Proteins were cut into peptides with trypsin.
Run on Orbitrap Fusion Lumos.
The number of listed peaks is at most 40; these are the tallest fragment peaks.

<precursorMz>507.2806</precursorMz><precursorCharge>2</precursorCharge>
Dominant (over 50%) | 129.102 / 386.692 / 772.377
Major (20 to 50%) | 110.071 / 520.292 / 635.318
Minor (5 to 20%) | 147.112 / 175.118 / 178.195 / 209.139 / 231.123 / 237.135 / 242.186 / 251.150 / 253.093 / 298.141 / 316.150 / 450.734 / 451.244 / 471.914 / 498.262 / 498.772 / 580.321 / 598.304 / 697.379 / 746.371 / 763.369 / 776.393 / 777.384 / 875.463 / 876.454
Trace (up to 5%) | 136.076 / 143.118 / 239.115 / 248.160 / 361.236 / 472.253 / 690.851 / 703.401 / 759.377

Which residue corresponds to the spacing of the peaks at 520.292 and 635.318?
The interval measures 115.026 and matches aspartate (D), residue mass 115.027.

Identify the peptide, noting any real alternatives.
LKHDMLTR - 99%

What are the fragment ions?
175.118 → y1
520.292 → y4
635.318 → y5
772.377 → y6
386.692 → y6^2
242.186 → b2
361.236 → b3-H2O
498.772 → parent-NH3^2
253.093 → internal HD
110.071 → imm. H

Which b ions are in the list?
b2.